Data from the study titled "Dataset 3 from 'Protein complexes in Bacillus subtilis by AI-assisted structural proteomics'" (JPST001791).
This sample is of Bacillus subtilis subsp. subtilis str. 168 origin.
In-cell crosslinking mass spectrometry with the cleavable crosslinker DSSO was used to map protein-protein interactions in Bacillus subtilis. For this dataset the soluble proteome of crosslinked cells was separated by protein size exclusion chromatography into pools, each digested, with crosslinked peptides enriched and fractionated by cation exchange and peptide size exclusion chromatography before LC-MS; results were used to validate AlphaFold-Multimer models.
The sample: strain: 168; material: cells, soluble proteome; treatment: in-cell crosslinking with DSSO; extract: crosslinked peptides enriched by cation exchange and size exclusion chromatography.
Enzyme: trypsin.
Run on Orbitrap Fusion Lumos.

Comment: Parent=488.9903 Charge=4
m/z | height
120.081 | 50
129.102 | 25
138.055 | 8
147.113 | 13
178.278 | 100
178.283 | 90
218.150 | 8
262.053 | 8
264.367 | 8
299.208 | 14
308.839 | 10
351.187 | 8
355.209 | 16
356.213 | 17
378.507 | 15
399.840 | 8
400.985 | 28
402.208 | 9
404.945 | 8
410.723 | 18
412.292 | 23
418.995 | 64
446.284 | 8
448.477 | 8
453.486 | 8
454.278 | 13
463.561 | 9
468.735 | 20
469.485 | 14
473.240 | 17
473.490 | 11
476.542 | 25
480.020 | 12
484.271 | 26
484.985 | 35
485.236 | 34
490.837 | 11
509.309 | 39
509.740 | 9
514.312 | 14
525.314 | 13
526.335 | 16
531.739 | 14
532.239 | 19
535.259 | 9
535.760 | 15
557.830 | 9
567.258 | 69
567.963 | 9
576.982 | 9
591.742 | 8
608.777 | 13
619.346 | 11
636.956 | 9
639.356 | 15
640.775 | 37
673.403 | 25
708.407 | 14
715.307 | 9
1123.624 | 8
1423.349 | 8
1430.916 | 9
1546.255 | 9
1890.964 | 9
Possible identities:
1. KAVLNFM(+15.99)SMM(+15.99)ENAVHAK: 0.55
2. KAVLNFM(+15.99)SM(+15.99)MENAVHAK: 0.35
3. KAVLNFMSM(+15.99)M(+15.99)ENAVHAK: 0.05
Same sequence; the site is what is uncertain.
From protein: Ribonucleoside-diphosphate reductase subunit beta (B4122_0343, A0AAP1EAT5)
Position in protein: 68-84
Taxon: Bacillus subtilis
Measured neutral mass: 1951.932 Da
Annotation under the best match:
147.113  y1
218.150  y2
355.209  y3
454.278  y4
525.314  y5
639.356  y6
567.258  y10 2+
378.507  y10 3+
640.775  y11 2+
476.542  y12 3+
299.208  b3
412.292  b4
526.335  b5
673.403  b6
410.723  b7 2+
129.102  y1-H2O
535.259  y10-CH4SO 2+
608.777  y11-CH4SO 2+
509.309  b5-NH3
402.208  b7-NH3 2+
120.081  imm(F)